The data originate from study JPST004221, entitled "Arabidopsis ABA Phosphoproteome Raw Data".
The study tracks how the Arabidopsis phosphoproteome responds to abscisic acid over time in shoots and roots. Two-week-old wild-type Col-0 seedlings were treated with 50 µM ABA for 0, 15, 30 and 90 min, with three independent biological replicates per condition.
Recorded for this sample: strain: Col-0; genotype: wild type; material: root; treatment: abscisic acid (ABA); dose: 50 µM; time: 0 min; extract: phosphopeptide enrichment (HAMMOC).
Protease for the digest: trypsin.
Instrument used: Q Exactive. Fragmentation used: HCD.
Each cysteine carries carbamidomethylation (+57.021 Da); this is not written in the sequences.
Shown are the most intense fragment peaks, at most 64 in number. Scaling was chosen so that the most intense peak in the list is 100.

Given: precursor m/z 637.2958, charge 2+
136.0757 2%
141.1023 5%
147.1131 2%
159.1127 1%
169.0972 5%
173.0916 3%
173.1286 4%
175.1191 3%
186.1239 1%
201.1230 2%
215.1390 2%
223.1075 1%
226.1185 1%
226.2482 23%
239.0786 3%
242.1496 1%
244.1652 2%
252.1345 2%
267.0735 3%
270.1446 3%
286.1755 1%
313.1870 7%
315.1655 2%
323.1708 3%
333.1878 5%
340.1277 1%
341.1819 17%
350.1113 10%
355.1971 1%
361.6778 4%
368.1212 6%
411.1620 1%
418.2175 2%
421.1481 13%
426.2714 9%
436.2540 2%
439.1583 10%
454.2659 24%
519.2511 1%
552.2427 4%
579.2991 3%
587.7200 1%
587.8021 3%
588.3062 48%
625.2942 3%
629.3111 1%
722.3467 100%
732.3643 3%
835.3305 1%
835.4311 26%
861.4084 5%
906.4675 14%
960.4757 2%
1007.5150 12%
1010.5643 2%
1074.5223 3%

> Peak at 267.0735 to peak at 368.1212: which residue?
Observed 101.0477, residue mass 101.0477, matched to threonine (T).

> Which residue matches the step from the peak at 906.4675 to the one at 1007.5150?
The two peaks differ by 101.0475; this matches threonine (T), residue mass 101.0477.

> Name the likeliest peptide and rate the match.
S(+79.97)VTALPYEGTR, 99%

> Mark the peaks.
imm(Y) at 136.0757; b2-H3PO4 at 169.0972; internal TA at 173.0916; internal VT-CO at 173.1286; y1 at 175.1191; internal VT at 201.1230; a2 at 239.0786; b2 at 267.0735; b3-H3PO4 at 270.1446; internal TAL at 286.1755; y3 at 333.1878; a3 at 340.1277; b4-H3PO4 at 341.1819; b3-H2O at 350.1113; y6²⁺ at 361.6778; b3 at 368.1212; a4 at 411.1620; y7²⁺ at 418.2175; b4-H2O at 421.1481; b4 at 439.1583; b5-H3PO4 at 454.2659; b5 at 552.2427; prec-H3PO4²⁺ at 588.3062; y5 at 625.2942; y6 at 722.3467; y7 at 835.4311; y8 at 906.4675; y9 at 1007.5150

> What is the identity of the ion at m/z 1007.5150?
m/z 1007.5150 is y9: the last 9 residues (TALPYEGTR), charge 1+.

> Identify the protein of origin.
Protein SWOLLEN 1 (SWO1, F4JP43), residues 1642 to 1652 (not unique: other genes encoding it, 4).

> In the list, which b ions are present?
b2, b3, b4 and b5.